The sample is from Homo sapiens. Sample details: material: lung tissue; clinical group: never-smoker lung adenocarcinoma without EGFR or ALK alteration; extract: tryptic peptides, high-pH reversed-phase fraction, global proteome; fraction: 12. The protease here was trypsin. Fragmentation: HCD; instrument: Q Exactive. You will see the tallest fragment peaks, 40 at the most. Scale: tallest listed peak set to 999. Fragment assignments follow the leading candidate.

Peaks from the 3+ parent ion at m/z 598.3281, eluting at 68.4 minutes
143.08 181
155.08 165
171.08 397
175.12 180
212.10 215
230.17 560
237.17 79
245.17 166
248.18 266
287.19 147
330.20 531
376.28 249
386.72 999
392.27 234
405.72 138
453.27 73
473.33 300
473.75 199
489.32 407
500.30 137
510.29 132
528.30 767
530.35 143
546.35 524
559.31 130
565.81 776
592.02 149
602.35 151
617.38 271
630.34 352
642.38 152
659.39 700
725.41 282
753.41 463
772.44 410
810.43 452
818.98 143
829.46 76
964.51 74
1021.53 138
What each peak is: 376.28 [y1 +K[TMT6plex]]; 489.32 [y2 +P[Oxidation]]; 245.17 [y2++]; 546.35 [y3 +G]; 659.39 [y4 +P[Oxidation]]; 330.20 [y4++]; 772.44 [y5 +P[Oxidation]]; 386.72 [y5++]; 829.46 [y6 +G]; 287.19 [b1 +[TMT6plex]-G]; 528.30 [b4 +PSG]; 753.41 [b6 +PQ]; 810.43 [b7 +G]; 964.51 [b9 +PG]; 1021.53 [b10 +G]; 453.27 [b3-H2O]; 510.29 [b4-H2O]; 500.30 [a4]; 725.41 [a6]; 143.08 [int(GP[Oxidation]-CO)]; 155.08 [int(GP)]; 171.08 [int(GP[Oxidation])]; 212.10 [int(GPG)]; 230.17 [tag ion]
Suggested sequence: [TMT6plex]-GPSGPQGPGGP[Oxidation]P[Oxidation]GP[Oxidation]K[TMT6plex]
Probability correct: 40%
Precursor neutral mass: 1791.962 Da